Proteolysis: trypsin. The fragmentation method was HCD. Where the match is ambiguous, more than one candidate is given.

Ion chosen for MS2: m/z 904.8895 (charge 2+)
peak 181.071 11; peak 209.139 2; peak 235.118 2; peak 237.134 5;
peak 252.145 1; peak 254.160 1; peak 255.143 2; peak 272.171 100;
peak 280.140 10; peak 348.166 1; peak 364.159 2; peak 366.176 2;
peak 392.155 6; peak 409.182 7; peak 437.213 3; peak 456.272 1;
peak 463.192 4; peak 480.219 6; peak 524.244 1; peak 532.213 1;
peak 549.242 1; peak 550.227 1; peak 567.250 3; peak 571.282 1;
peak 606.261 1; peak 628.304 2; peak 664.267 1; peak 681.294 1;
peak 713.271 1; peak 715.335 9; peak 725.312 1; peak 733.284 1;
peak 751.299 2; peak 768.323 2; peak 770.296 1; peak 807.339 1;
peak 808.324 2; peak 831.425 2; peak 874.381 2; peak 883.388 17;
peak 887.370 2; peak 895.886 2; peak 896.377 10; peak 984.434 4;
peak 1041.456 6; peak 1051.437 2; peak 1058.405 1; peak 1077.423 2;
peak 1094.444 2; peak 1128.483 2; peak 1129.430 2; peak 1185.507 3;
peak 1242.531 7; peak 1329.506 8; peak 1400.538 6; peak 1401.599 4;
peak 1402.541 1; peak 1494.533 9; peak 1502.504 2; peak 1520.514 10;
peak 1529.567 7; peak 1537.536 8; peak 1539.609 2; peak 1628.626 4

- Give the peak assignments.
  {"y2+": 272.171, "y5+": 571.282, "y6+": 628.304, "y7+": 715.335, "y10+": 984.434, "y11+": 1041.456, "y12+": 1128.483, "y13+": 1185.507, "y14+": 1242.531, "b1+": 181.071, "b2+": 280.140, "b3+": 409.182, "b4+": 480.219, "b5+": 567.250, "b7+": 681.294, "b8+": 768.323, "b12+": 1094.444, "y2-H2O+": 254.160, "y2-NH3+": 255.143, "b5-H2O+": 549.242, "b6-H2O+": 606.261, "b9-H2O+": 807.339, "a2+": 252.145, "precursor-H2O++": 895.886, "precursor-NH3++": 896.377}

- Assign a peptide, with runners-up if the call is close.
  {"(+43.01)-HVEASGGSGPGDSGPSDPR": 0.99}